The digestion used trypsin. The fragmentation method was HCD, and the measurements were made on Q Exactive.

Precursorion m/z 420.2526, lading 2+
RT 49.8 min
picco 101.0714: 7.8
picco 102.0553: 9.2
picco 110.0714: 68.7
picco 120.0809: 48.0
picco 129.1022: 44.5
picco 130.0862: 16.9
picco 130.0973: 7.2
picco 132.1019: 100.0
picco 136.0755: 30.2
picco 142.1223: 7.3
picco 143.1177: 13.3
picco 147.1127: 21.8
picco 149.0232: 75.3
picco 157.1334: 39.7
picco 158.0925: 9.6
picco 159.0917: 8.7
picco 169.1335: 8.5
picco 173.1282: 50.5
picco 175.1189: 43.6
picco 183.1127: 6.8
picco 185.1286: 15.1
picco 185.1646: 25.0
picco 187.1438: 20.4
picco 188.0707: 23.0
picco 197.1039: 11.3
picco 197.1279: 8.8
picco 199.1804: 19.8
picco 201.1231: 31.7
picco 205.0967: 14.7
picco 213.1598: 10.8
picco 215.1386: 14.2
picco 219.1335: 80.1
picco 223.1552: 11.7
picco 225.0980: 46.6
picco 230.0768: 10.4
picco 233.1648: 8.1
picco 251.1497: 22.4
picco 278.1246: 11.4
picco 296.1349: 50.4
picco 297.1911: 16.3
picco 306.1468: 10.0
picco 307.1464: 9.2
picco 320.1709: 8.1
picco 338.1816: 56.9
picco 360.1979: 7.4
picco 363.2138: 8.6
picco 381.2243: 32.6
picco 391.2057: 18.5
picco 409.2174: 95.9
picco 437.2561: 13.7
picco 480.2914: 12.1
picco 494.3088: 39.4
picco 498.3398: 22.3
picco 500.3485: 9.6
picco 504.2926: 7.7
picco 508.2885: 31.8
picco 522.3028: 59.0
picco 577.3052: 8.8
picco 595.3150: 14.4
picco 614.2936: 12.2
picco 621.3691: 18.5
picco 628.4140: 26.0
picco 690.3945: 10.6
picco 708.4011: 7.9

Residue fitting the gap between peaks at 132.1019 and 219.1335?
The interval measures 87.0316 and matches serine (S), residue mass 87.0320.

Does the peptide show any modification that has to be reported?
No, none to report.

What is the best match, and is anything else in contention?
LASHLVSL
Probability: 95%

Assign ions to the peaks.
imm H at 110.07, y(1) at 132.10, a(2) at 157.13, b(2) at 185.13, y(2)-H2O at 201.12, y(2) at 219.13, int ASH-H2O at 278.12, int ASH at 296.13, int SHL-H2O at 320.17, int SHL at 338.18, a(4) at 381.22, b(4)-H2O at 391.21, b(4) at 409.22, a(5) at 494.31, b(5)-H2O at 504.29, b(5) at 522.30, b(6) at 621.37, b(7)-H2O at 690.39, b(7) at 708.40

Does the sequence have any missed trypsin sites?
Zero missed sites.

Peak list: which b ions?
b2, b4, b5, b6 and b7.

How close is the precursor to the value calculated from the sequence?
The m/z should be 420.2529 in theory, so the error is -0.7 ppm.

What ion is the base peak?
The ion y(1) gives the peak at m/z 132.1019; it corresponds to the last residue (L), charge 1+.